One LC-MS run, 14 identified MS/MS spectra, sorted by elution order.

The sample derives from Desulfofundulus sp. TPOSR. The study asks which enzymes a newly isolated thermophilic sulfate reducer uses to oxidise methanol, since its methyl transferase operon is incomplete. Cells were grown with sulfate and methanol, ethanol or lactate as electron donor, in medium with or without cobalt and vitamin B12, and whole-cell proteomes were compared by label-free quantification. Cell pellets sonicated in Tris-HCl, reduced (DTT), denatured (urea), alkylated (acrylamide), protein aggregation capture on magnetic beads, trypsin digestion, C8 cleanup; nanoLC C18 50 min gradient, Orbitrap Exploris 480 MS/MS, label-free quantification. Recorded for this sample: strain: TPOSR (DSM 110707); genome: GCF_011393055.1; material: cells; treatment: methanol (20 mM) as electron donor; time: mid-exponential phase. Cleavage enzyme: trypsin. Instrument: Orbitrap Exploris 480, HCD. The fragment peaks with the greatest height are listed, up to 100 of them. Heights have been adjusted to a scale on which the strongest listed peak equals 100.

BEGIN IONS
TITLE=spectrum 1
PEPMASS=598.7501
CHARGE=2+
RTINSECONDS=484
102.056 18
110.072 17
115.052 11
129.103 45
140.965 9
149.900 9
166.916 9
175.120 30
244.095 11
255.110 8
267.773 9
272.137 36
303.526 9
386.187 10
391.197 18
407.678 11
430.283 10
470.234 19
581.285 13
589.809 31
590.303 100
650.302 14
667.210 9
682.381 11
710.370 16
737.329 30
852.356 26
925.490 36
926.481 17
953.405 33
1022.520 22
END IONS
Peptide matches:
  GGETDSMQESR, probability 0.99
Protein match: ATP-dependent protease ATPase subunit HslU (hslU, A0A1M6EY39); Observed mass: 1195.486 Da
What each peak is:
102.056 → E immonium
115.052 → b2
175.120 → y1
244.095 → b3
391.197 → y3
650.302 → y5
737.329 → y6
852.356 → y7
953.405 → y8

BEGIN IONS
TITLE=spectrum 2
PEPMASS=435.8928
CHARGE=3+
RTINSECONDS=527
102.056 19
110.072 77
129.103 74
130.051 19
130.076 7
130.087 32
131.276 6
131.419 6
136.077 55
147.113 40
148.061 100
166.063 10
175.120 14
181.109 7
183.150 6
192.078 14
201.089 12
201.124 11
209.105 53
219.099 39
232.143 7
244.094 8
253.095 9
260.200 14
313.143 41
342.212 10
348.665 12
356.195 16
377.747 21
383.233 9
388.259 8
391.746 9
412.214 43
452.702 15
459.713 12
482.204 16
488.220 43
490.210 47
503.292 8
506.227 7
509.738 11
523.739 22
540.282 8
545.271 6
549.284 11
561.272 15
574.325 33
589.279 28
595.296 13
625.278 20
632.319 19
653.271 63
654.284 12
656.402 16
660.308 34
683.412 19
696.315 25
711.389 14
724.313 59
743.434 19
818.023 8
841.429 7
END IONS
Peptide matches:
  AHESGIHADGALK, probability 0.99
Observed mass: 1304.657 Da
What each peak is:
102.056 → E immonium
110.072 → H immonium
129.103 → y1-H2O
130.087 → y1-NH3
147.113 → y1
181.109 → a2
209.105 → b2
244.094 → int ADG
260.200 → y2
356.195 → y7^2
388.259 → y4
412.214 → y12^3
459.713 → b9^2
482.204 → b5
488.220 → b10^2
503.292 → y5
523.739 → b11^2
540.282 → y11-H2O^2
549.284 → y11^2
574.325 → y6
595.296 → b6
711.389 → y7

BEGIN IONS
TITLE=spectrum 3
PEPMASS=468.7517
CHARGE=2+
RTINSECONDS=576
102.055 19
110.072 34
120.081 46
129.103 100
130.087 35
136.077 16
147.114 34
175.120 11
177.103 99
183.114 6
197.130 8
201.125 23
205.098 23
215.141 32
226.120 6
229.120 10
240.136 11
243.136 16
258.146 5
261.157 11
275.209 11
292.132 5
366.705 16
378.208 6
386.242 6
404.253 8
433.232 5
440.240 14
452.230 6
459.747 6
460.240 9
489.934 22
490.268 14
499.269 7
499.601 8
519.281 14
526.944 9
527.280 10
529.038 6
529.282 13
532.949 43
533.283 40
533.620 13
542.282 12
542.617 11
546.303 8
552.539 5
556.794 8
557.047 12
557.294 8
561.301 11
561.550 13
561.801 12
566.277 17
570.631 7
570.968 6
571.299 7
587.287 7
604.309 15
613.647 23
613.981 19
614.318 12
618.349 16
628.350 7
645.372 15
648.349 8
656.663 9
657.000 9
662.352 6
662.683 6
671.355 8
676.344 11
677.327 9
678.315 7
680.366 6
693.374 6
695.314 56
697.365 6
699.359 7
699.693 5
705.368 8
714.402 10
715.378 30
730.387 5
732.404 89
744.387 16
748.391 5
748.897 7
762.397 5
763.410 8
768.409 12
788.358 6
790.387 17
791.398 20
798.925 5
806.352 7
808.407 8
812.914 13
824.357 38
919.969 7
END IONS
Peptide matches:
  GFSVRENK, probability 0.99
Observed mass: 935.489 Da
What each peak is:
102.055 → E immonium
120.081 → F immonium
129.103 → y1-H2O
130.087 → y1-NH3
147.114 → y1
177.103 → a2
205.098 → b2
261.157 → y2
292.132 → b3
366.705 → y6^2
440.240 → y7^2
459.747 → prec-H2O^2
460.240 → prec-NH3^2
546.303 → y4
628.350 → y5-NH3
645.372 → y5
648.349 → a6
676.344 → b6
715.378 → y6-NH3
732.404 → y6
762.397 → a7
790.387 → b7

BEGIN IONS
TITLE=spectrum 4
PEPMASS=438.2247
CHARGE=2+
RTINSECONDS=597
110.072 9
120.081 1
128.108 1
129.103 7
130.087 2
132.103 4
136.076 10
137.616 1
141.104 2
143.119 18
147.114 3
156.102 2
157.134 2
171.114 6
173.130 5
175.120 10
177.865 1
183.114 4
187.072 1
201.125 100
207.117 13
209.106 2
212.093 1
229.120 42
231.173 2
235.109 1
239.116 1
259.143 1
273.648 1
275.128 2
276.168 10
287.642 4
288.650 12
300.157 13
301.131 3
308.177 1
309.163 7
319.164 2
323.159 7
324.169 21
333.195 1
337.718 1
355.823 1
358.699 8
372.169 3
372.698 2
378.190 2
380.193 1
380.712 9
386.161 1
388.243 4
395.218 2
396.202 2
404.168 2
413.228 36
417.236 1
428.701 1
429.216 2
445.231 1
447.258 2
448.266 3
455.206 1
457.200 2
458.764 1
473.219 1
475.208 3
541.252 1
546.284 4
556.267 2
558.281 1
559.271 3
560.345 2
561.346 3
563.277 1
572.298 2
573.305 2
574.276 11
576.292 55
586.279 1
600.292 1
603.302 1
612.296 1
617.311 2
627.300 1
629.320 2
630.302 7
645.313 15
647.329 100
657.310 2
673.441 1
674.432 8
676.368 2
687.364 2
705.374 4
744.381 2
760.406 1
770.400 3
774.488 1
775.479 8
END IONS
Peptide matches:
  DLAYHTR, probability 0.99
Observed mass: 874.435 Da
What each peak is:
110.072 → H immonium
136.076 → Y immonium
175.120 → y1
201.125 → a2
229.120 → b2
235.109 → int AY
239.116 → int HT
259.143 → y2-NH3
276.168 → y2
288.650 → y4^2
300.157 → b3
301.131 → int YH
324.169 → y5^2
372.169 → int AYH
380.712 → y6^2
395.218 → y3-H2O
396.202 → y3-NH3
413.228 → y3
429.216 → prec-H2O^2
473.219 → int AYHT
558.281 → y4-H2O
559.271 → y4-NH3
576.292 → y4
629.320 → y5-H2O
630.302 → y5-NH3
647.329 → y5

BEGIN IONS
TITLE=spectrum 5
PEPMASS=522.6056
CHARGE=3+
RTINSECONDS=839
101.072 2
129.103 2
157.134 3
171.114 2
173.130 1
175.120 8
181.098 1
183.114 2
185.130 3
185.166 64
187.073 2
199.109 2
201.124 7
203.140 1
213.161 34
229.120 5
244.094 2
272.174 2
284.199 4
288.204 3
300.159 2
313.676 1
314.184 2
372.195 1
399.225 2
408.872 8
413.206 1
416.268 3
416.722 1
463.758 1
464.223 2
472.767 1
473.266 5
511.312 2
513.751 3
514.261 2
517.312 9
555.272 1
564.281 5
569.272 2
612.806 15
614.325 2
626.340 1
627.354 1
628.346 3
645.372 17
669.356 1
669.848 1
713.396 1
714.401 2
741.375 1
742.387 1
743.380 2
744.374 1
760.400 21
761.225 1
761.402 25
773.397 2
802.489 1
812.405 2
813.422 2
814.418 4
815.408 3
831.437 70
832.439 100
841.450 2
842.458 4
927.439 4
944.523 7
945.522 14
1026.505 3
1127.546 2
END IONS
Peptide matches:
  EVLPTVDADDKAHR, probability 0.90
Protein match: Glutaryl-CoA dehydrogenase (Non-decarboxylating) (SAMN02745219_00003, A0A1M6A4N6); Observed mass: 1564.795 Da
What each peak is:
175.120 → y1
201.124 → a2
229.120 → b2
313.676 → y5^2
408.872 → y11^3
464.223 → y8^2
511.312 → y4
513.751 → y9^2
555.272 → y10-H2O^2
564.281 → y10^2
612.806 → y11^2
626.340 → y5
669.356 → y12^2
741.375 → y6
812.405 → y7
927.439 → y8
1026.505 → y9
1127.546 → y10

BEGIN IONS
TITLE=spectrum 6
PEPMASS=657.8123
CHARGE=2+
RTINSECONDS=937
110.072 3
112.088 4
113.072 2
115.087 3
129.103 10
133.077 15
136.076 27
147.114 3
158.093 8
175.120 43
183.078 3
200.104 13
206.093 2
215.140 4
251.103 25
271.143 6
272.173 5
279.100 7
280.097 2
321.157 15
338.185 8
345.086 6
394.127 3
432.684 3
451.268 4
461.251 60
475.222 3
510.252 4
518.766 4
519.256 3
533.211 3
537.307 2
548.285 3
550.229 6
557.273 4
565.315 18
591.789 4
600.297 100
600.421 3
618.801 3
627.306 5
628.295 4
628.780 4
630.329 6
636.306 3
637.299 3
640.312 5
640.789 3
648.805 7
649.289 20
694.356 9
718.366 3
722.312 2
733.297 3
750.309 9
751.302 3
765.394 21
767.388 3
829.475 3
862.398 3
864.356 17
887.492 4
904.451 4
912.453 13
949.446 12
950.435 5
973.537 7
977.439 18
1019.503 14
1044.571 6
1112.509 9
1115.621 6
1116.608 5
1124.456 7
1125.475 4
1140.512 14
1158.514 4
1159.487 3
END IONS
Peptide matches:
  DYDRAENIYR, probability 0.99
Observed mass: 1313.610 Da
What each peak is:
112.088 → R-NH3 immonium
136.076 → Y immonium
158.093 → y1-NH3
175.120 → y1
251.103 → a2
279.100 → b2
321.157 → y2-NH3
338.185 → y2
394.127 → b3
432.684 → b7^2
451.268 → y3
461.251 → y7^2
510.252 → y8-NH3^2
518.766 → y8^2
548.285 → y4-NH3
550.229 → b4
565.315 → y4
591.789 → y9-NH3^2
600.297 → y9^2
648.805 → prec-H2O^2
694.356 → y5
722.312 → a6
750.309 → b6
765.394 → y6
864.356 → b7
949.446 → a8
977.439 → b8
1019.503 → y8-NH3
1112.509 → a9
1140.512 → b9

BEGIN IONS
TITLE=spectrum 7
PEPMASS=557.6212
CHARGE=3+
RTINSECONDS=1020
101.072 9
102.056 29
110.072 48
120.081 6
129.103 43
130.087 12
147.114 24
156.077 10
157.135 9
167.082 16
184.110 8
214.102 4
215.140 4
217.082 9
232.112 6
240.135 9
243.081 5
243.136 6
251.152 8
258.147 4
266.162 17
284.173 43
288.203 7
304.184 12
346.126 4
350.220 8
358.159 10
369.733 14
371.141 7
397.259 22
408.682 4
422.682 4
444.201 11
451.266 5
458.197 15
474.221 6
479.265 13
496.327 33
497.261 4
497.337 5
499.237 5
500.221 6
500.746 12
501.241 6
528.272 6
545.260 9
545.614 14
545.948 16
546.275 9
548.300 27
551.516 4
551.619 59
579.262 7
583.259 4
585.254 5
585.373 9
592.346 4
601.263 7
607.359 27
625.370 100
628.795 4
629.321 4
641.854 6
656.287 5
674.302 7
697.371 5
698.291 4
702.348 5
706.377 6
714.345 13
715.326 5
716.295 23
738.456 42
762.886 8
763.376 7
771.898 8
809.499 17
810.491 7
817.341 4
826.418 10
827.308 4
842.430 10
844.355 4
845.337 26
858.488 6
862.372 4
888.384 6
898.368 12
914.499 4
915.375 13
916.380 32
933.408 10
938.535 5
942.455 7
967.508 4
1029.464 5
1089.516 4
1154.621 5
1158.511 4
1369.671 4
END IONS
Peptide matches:
  QMEKTDEAIEVLHK, probability 0.99
Protein match: Tetratricopeptide repeat-containing protein (SAMN02745219_00875, A0A1M6DA09); Observed mass: 1669.842 Da
What each peak is:
101.072 → a1
102.056 → E immonium
110.072 → H immonium
129.103 → y1-H2O
130.087 → y1-NH3
147.114 → y1
215.140 → int IE-CO
217.082 → int TD
232.112 → a2
240.135 → int EK-H2O
243.081 → b2-NH3
243.136 → int IE
251.152 → int LH
258.147 → int EK
266.162 → y2-H2O
284.173 → y2
304.184 → y5-H2O^2
346.126 → int TDE
350.220 → int VLH
358.159 → b6-H2O^2
369.733 → y6^2
371.141 → b3-H2O
397.259 → y3
422.682 → b7-H2O^2
458.197 → b8-H2O^2
474.221 → int EKTD
479.265 → int EVLH
496.327 → y4
499.237 → b4-H2O
500.221 → b4-NH3
551.619 → prec-H2O^3
579.262 → b10-H2O^2
601.263 → b5-NH3
607.359 → y5-H2O
625.370 → y5
628.795 → b11-H2O^2
641.854 → y11^2
697.371 → y12-H2O^2
706.377 → y12^2
715.326 → b6-H2O
716.295 → b6-NH3
738.456 → y6
762.886 → b13^2
763.376 → y13-NH3^2
771.898 → y13^2
809.499 → y7
844.355 → b7-H2O
845.337 → b7-NH3
862.372 → b7
916.380 → b8-NH3
933.408 → b8
938.535 → y8
1029.464 → b9-NH3
1154.621 → y10
1158.511 → b10-NH3
1369.671 → b12-H2O

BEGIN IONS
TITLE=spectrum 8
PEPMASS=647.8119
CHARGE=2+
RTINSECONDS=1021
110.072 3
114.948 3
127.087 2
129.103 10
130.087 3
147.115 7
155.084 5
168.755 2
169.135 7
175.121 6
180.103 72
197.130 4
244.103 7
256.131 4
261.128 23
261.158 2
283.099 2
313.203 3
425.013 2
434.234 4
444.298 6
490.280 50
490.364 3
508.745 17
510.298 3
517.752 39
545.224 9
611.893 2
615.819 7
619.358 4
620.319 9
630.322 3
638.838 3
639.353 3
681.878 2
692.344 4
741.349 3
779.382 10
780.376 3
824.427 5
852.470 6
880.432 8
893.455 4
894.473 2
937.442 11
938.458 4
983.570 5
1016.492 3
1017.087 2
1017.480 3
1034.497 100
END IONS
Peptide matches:
  LM(+15.99)PGTSSDPAFR, probability 0.99
Protein match: Formate--tetrahydrofolate ligase (fhs, A0A1M6DXT7); Observed mass: 1293.609 Da
What each peak is:
127.087 → int PG-CO
155.084 → int PG
175.121 → y1
197.130 → b2-CH4SO
256.131 → int PGT
261.128 → b2
490.280 → y4
508.745 → y10-H2O^2
517.752 → y10^2
545.224 → int PGTSSD
692.344 → y6
741.349 → b8-CH4SO
779.382 → y7
880.432 → y8
937.442 → y9
1016.492 → y10-H2O
1017.480 → y10-NH3
1034.497 → y10

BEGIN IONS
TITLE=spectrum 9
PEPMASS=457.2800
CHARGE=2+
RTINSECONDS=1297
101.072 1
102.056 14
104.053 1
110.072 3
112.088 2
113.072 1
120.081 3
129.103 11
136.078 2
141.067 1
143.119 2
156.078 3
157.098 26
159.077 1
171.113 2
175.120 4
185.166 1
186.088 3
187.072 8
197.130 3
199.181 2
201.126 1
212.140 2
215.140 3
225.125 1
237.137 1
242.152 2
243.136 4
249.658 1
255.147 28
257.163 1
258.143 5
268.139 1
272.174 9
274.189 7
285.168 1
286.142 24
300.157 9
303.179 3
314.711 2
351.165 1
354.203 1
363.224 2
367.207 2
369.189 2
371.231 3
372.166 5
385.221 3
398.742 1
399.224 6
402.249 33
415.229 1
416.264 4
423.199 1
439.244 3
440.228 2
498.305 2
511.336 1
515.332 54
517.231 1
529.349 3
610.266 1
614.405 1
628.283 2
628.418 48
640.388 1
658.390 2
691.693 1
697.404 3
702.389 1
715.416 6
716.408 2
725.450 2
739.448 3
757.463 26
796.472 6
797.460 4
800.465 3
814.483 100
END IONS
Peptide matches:
  VGELIQRV, probability 0.99
Protein match: Dissimilatory sulfite reductase alpha subunit (SAMN02745219_00872, A0A1M6D9M2); Observed mass: 912.545 Da
What each peak is:
101.072 → Q immonium
102.056 → E immonium
112.088 → R-NH3 immonium
129.103 → a2
157.098 → b2
159.077 → int GE-CO
187.072 → int GE
215.140 → int EL-CO
225.125 → int EL-H2O
242.152 → int IQ
243.136 → int EL
249.658 → y4-NH3^2
257.163 → y2-NH3
258.143 → a3
274.189 → y2
285.168 → int QR
286.142 → b3
300.157 → int GEL
314.711 → y5^2
371.231 → a4
385.221 → y3-NH3
398.742 → b7^2
399.224 → b4
402.249 → y3
498.305 → y4-NH3
511.336 → int LIQR
515.332 → y4
628.418 → y5
739.448 → y6-H2O
757.463 → y6
796.472 → b7
797.460 → y7-NH3
814.483 → y7

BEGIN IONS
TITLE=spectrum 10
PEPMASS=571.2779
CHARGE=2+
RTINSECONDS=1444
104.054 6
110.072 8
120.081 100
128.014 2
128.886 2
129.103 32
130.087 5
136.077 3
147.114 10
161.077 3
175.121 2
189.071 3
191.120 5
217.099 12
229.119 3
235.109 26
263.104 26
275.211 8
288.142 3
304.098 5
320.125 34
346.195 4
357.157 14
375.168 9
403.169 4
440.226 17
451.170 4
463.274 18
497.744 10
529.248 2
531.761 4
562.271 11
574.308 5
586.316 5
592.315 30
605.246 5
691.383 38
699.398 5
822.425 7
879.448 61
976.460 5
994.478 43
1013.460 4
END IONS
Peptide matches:
  FDGMVEGMKK, probability 0.99
Protein match: Cobalamin-binding protein (GFC01_15175, A0A6N7IU40); Observed mass: 1140.541 Da
What each peak is:
104.054 → M immonium
120.081 → F immonium
129.103 → y1-H2O
130.087 → y1-NH3
147.114 → y1
161.077 → int GM-CO
189.071 → int GM
229.119 → int VE
235.109 → a2
263.104 → b2
275.211 → y2
288.142 → int GMV
304.098 → int DGM
320.125 → b3
346.195 → y6^2
403.169 → int DGMV
440.226 → y8^2
451.170 → b4
463.274 → y4
497.744 → y9^2
562.271 → prec-H2O^2
574.308 → y5-H2O
592.315 → y5
691.383 → y6
822.425 → y7
879.448 → y8
976.460 → y9-H2O
994.478 → y9

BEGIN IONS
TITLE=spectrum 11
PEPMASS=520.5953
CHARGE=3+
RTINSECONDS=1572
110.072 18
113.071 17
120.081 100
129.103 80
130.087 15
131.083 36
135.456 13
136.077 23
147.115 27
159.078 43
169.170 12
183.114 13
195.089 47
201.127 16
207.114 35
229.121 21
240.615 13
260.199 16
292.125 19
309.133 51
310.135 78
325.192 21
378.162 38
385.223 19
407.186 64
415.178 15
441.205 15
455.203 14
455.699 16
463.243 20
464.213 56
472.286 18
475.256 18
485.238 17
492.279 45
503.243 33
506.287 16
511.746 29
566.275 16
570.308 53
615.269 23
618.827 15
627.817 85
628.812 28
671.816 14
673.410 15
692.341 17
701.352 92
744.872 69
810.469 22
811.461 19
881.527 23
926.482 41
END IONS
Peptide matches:
  ASFDEEAHRWALK, probability 0.99
Protein match: Nicotinamidase/pyrazinamidase (SAMN02745219_00961, A0A1M6DL03); Observed mass: 1558.764 Da
What each peak is:
110.072 → H immonium
120.081 → F immonium
129.103 → y1-H2O
130.087 → y1-NH3
131.083 → a2
147.115 → y1
159.078 → b2
260.199 → y2
570.308 → y9^2
615.269 → b10^2
627.817 → y10^2
673.410 → y5
692.341 → y11-H2O^2
701.352 → y11^2
744.872 → y12^2
810.469 → y6
881.527 → y7

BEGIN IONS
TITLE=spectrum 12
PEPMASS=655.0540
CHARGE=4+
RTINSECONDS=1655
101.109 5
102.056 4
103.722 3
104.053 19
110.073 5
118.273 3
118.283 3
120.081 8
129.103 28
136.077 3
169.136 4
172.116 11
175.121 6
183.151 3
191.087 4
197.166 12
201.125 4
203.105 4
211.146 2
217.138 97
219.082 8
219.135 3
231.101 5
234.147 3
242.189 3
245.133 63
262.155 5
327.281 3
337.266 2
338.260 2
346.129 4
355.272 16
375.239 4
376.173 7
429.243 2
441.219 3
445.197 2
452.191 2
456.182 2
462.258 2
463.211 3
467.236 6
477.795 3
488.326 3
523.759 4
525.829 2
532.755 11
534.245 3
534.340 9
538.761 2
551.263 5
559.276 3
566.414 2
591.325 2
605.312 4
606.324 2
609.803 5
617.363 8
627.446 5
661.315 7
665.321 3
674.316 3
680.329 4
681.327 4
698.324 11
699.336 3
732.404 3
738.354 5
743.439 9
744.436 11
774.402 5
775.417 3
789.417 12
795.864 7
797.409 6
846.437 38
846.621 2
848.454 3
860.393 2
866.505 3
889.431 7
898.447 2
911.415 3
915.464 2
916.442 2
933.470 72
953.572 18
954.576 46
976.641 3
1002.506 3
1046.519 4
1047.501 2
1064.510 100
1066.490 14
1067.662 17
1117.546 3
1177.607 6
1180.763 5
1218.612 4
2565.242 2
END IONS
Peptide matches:
  QHGEVFVTEDGAETDLDLGHYER, probability 0.90
Observed mass: 2616.187 Da
What each peak is:
102.056 → E immonium
110.073 → H immonium
120.081 → F immonium
136.077 → Y immonium
175.121 → y1
441.219 → b8-NH3^2
452.191 → b4
467.236 → y3
534.245 → b5-NH3
551.263 → b5
559.276 → y9^2
609.803 → y10^2
661.315 → y5
665.321 → y11-H2O^2
674.316 → y11^2
680.329 → b6-H2O
698.324 → b6
738.354 → y13^2
774.402 → y6
795.864 → y14^2
797.409 → b7
860.393 → y15^2
889.431 → y7
898.447 → b8
1002.506 → y8
1117.546 → y9
1218.612 → y10

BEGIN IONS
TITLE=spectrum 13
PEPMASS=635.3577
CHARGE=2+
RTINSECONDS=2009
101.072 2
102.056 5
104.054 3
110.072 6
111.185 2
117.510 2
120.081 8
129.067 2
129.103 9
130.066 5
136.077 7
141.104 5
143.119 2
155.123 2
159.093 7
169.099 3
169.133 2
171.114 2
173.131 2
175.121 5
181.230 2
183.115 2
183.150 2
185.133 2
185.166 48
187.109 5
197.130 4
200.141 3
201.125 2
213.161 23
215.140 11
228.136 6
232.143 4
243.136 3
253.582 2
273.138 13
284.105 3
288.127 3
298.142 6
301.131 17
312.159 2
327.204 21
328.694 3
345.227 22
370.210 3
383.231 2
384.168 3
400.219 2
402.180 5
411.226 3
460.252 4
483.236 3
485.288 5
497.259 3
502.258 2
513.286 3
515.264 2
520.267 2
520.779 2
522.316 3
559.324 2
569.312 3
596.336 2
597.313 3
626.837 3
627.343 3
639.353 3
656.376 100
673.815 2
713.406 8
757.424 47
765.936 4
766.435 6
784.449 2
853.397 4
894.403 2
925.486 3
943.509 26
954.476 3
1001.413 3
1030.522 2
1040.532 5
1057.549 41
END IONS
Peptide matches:
  VINWTPVDLGR, probability 0.99
Protein match: Thiamine thiazole synthase (thi4, A0A1M6K7G9); Observed mass: 1268.701 Da
What each peak is:
143.119 → int LG-CO
159.093 → W immonium
169.133 → int PV-CO
171.114 → int LG
175.121 → y1
185.166 → a2
197.130 → int PV
200.141 → int IN-CO
213.161 → b2
228.136 → int IN
232.143 → y2
273.138 → int NW-CO
301.131 → int NW
312.159 → int PVD
327.204 → b3
328.694 → y6^2
345.227 → y3
370.210 → y7-H2O^2
384.168 → int NWT-H2O
402.180 → int NWT
460.252 → y4
485.288 → a4
513.286 → b4
515.264 → int INWT
520.267 → y9-H2O^2
559.324 → y5
597.313 → b5-NH3
626.837 → prec-NH3^2
627.343 → prec-NH3^2 M+1
639.353 → y6-NH3
656.376 → y6
757.424 → y7
925.486 → b8
943.509 → y8
1040.532 → y9-NH3
1057.549 → y9

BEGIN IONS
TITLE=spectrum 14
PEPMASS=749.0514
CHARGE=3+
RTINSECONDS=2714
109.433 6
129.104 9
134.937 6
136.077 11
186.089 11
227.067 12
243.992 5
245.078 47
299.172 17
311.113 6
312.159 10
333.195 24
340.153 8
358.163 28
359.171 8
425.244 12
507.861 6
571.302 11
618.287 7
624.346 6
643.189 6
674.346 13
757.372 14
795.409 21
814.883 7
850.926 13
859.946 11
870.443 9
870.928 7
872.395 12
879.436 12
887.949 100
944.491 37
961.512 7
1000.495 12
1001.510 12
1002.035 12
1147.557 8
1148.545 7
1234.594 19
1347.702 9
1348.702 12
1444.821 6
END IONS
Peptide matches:
  EDLLGQLELSFKDGETHWK, probability 0.90
Protein match: Dissimilatory sulfite reductase alpha subunit (SAMN02745219_00872, A0A1M6D9M2); Observed mass: 2244.132 Da
What each peak is:
129.104 → y1-H2O
186.089 → int GQ
227.067 → b2-H2O
245.078 → b2
299.172 → int LGQ
333.195 → y2
340.153 → b3-H2O
358.163 → b3
571.302 → y4
674.346 → y11^2
757.372 → y6
795.409 → y13^2
850.926 → y14-NH3^2
872.395 → y7
879.436 → b16-H2O^2
887.949 → y15^2
944.491 → y16^2
1000.495 → y8
1147.557 → y9
1234.594 → y10